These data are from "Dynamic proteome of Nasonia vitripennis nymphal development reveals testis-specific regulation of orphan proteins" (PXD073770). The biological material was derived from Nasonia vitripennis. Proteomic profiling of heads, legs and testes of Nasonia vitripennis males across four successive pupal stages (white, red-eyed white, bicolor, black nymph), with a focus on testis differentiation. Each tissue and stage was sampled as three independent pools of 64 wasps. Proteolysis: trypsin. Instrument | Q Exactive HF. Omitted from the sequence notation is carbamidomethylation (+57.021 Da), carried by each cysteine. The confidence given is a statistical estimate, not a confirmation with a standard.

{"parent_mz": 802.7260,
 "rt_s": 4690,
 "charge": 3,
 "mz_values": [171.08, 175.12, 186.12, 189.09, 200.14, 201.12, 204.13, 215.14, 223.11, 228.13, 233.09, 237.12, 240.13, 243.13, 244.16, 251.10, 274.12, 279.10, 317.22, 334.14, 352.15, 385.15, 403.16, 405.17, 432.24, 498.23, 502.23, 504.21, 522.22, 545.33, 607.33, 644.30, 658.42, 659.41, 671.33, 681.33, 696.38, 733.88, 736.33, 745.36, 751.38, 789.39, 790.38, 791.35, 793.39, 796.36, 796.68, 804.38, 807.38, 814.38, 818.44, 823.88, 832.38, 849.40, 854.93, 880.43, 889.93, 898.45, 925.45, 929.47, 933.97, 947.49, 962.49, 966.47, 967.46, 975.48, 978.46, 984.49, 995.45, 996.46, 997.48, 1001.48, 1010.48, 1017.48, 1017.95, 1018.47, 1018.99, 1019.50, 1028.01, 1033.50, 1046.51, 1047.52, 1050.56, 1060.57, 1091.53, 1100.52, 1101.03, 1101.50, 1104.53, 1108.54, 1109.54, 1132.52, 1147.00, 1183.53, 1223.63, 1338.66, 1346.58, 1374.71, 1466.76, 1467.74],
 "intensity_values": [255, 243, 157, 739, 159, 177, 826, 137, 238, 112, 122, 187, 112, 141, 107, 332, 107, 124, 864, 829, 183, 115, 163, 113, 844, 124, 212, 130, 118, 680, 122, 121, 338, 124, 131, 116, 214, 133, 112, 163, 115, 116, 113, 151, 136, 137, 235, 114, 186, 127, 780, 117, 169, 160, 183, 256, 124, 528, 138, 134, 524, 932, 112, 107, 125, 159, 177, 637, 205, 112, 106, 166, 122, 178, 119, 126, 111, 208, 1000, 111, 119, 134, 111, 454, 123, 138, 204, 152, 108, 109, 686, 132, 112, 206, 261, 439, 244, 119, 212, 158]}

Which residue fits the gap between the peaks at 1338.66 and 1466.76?
The residue mass of lysine (K) is 128.09, which matches the gap of 128.10.

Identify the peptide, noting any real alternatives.
STYSTASNQKDYLECIIDLGK (90%)

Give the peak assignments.
204.13 y2, 317.22 y3, 432.24 y4, 545.33 y5, 658.42 y6, 818.44 y7, 947.49 y8, 1060.57 y9, 1223.63 y10, 1338.66 y11, 1466.76 y12, 733.88 y12²⁺, 854.93 y14²⁺, 898.45 y15²⁺, 933.97 y16²⁺, 984.49 y17²⁺, 1028.01 y18²⁺, 1109.54 y19²⁺, 189.09 b2, 352.15 b3, 1183.53 b11, 1346.58 b12, 186.12 y2-H2O, 929.47 y8-H2O, 789.39 y13-NH3²⁺, 889.93 y15-NH3²⁺, 925.45 y16-NH3²⁺, 975.48 y17-H2O²⁺, 1019.50 y18-NH3²⁺, 1100.52 y19-H2O²⁺, 1101.03 y19-NH3²⁺, 171.08 b2-H2O, 334.14 b3-H2O, 522.22 b5-H2O, 215.14 int(LE-CO), 223.11 int(YS-CO), 233.09 int(YS-H2O), 243.13 int(LE), 251.10 int(YS), 274.12 int(CI), 279.10 int(DY), 385.15 int(LEC-H2O), 403.16 int(LEC), 502.23 int(CIID)

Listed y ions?
y2, y3, y4, y5, y6, y7, y8, y9, y10, y11, y12, y14, y15, y16, y17, y18 and y19.

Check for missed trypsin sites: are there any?
1, located after K10.